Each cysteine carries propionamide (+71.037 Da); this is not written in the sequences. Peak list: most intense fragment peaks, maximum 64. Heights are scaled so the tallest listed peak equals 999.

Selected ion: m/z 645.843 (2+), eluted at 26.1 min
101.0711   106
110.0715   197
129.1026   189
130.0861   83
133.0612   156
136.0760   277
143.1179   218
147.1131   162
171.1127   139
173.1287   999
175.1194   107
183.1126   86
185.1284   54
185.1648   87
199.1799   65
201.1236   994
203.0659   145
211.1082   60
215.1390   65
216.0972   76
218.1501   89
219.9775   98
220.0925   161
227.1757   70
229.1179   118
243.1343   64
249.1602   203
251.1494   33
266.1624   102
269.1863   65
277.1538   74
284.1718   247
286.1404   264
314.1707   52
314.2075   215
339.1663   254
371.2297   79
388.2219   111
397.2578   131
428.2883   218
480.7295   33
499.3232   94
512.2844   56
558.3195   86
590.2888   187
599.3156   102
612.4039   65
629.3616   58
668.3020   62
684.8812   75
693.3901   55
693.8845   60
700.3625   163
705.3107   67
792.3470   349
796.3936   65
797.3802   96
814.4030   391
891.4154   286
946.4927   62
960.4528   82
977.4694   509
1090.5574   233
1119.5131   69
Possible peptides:
- SLLYNTSDLHK (confidence 0.99)
Calculated monoisotopic mass: 1289.6616 Da
Matched intensity: 60%
Cleavages seen: 9 of 10
Precursor neutral mass: 1289.671 Da
Cleavage: one end was not made by the enzyme
Stretches of unproven order: S1-L2
Labelled peaks:
110.07,immonium H
129.10,y1-H2O
130.09,y1-NH3
136.08,immonium Y
147.11,y1
173.13,a2
183.11,b2-H2O
199.18,LL-CO internal
201.12,b2
203.07,SD internal
216.10,NT internal
227.18,LL internal
229.12,DL internal
249.16,LY-CO internal
251.15,LH internal
266.16,y2-H2O
277.15,LY internal
284.17,y2
314.21,b3
397.26,y3
480.73,y8-NH3++
512.28,y4
599.32,y5
700.36,y6
796.39,y7-H2O
797.38,y7-NH3
814.40,y7
977.47,y8
1090.56,y9

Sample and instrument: Cleaved with trypsin. Note that the instrument was Q Exactive.